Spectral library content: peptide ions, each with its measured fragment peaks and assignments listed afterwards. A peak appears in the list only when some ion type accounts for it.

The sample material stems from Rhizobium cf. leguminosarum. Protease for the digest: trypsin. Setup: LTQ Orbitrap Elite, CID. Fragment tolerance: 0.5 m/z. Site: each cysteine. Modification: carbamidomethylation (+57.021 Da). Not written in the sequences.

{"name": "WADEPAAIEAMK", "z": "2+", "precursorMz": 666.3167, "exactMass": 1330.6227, "Mz": [257.94,349.08,372.99,474.09,478.16,502.15,503.11,591.21,657.14,733.27,741.25,830.37,831.38,854.37,855.48,941.50,959.44,960.45,983.47,1054.38,1074.46,1075.52,1145.51], "int": [12,3,9,9,12,32,7,4,15,5,3,100,32,6,3,3,13,6,3,3,52,27,8], "ion": ["b2","y3","b3","a4","y4","b4","b4 isotope","y5","precursor-H2O++","y7","b7","y8","y8 isotope","b8","b8 isotope","y9-H2O","y9","y9 isotope","b9","b10","y10","y10 isotope","y11"]}
Assignment confidence: 99%

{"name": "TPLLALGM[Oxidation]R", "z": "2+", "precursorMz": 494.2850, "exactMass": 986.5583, "Mz": [198.97,294.02,312.02,321.98,379.03,395.14,407.17,425.17,426.03,443.73,478.20,485.19,563.21,564.21,591.34,609.30,610.40,676.35,677.35,789.46,790.41], "int": [10,8,29,5,52,18,10,32,5,37,15,30,100,24,10,19,6,43,13,19,11], "ion": ["b2","b3-H2O","b3","y2","y3","y7++","b4-H2O","b4","b4 isotope","y8++","b5-H2O","precursor-H2O++","y5","y5 isotope","b6-H2O","b6","b6 isotope","y6","y6 isotope","y7","y7 isotope"]}
Assignment confidence: 99%

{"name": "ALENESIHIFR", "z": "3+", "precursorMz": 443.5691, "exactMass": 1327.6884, "Mz": [156.91,184.92,386.59,420.07,508.25,563.83,572.76], "int": [11,9,3,3,14,12,100], "ion": ["y1-H2O or a2","b2","y6++","y10+++","y8++","y9-H2O++","y9++"]}
Assignment confidence: 99%